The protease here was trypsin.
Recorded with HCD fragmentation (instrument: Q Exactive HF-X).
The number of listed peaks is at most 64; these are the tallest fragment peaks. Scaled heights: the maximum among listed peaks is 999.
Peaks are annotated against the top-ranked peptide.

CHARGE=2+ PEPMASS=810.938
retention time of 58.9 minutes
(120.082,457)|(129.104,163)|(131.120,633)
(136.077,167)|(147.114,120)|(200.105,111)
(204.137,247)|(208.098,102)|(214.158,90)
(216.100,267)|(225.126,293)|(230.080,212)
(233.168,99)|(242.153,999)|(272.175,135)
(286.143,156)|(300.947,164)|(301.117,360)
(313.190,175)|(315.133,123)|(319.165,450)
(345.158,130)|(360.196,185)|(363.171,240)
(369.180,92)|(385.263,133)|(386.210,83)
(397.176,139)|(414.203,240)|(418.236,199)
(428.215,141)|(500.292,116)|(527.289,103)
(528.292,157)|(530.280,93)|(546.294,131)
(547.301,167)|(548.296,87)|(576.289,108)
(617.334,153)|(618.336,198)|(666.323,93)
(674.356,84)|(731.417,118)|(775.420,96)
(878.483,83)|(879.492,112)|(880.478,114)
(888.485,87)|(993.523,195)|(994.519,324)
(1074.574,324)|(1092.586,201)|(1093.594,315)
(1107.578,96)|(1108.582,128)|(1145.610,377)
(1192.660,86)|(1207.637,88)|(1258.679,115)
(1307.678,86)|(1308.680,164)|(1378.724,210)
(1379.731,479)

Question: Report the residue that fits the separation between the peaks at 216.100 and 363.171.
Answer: The gap comes to 147.071. The residue that fits is phenylalanine (F), residue mass 147.068.

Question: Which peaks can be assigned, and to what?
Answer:
- 272.175: y2 +PR
- 385.263: y3 +L
- 500.292: y4 +D
- 775.420: y6 +QF
- 1074.574: y9 +GEL
- 1145.610: y10 +A
- 1258.679: y11 +I
- 216.100: b2 +NT
- 363.171: b3 +F
- 547.301: b5 +IA
- 345.158: b3-H2O
- 120.082: immonium F

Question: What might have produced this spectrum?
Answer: NTFIAGELQFDLPR
Confidence: 99%

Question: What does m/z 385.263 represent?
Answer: That's y3 at m/z 385.263, in other words the last 3 residues (LPR), charge 1+.

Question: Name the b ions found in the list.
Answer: b2, b3 and b5.

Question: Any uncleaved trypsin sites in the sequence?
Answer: None present.